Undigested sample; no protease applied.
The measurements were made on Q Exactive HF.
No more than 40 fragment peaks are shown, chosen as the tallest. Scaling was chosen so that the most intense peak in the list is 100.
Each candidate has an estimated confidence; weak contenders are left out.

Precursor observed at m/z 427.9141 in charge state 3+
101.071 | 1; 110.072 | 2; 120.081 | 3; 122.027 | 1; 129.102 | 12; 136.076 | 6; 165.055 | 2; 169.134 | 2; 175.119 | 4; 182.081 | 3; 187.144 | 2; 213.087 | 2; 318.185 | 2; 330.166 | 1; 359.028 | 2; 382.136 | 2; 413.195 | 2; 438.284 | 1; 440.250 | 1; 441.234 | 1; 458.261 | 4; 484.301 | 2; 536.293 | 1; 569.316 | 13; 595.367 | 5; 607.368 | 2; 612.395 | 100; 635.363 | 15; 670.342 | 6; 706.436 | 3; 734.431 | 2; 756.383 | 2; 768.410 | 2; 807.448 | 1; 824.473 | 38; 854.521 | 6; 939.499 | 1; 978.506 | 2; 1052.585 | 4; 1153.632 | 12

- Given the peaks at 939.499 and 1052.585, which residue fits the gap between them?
  The peaks are 113.086 apart, matching leucine or isoleucine (L/I) with residue mass 113.084.

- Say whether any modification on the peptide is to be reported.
  No, there is none to report.

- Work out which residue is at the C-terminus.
  Arginine, i.e. R.

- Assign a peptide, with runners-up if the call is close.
  KTLDPDPAIRR [very strong]

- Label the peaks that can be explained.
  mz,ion
175.119,y1
213.087,internal DP
330.166,internal TLD
438.284,internal PAIR
440.250,b4-H2O
441.234,b4-NH3
458.261,b4
595.367,y5-NH3
612.395,y5
670.342,b6
807.448,y7-NH3
824.473,y7
939.499,y8
1052.585,y9
1153.632,y10

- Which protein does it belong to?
  Exportin-2 (CSE1L, P55060), residues 17 to 27.